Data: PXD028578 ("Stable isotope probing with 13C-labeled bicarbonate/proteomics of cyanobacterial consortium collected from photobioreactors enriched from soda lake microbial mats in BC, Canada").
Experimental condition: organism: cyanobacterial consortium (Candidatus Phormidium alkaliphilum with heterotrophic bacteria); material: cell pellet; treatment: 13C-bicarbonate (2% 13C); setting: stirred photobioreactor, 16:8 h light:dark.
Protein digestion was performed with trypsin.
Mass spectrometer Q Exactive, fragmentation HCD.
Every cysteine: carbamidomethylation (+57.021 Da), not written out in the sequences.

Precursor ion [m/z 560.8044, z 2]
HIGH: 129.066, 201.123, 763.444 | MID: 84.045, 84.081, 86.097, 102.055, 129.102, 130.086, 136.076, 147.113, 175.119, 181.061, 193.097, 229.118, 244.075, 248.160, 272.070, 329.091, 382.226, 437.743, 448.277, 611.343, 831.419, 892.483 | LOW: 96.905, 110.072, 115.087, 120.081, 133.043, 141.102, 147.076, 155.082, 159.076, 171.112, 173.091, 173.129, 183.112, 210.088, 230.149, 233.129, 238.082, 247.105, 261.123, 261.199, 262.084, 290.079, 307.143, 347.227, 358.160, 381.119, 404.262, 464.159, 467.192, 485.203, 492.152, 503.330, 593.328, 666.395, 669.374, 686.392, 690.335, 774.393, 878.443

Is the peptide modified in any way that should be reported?
No, there is none to report.

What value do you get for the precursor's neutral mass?
1119.594 Da, where the mass equals 2 times (m/z − 1.00728).

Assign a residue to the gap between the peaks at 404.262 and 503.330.
Subtraction gives 99.068, which matches the residue mass of valine (V) (99.068).

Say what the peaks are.
84.045 imm E-H2O, 84.081 imm K-NH3, 86.097 imm L/I, 102.055 imm E, 136.076 imm Y, 175.119 y1, 201.123 a2, 229.118 b2, 230.149 int(TK), 233.129 int(PY-CO), 261.123 int(PY), 358.160 b3, 382.226 y6^2, 404.262 y3, 437.743 y7-H2O^2, 503.330 y4, 666.395 y5, 763.444 y6, 892.483 y7

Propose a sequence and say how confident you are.
DIEPYVTKR, 0.99
Likely also present: ECGYYTVTK (2+), giving 147.113 y1, 248.160 y2, 290.079 b2, 347.227 y3, 448.277 y4, 611.343 y5, 831.419 y7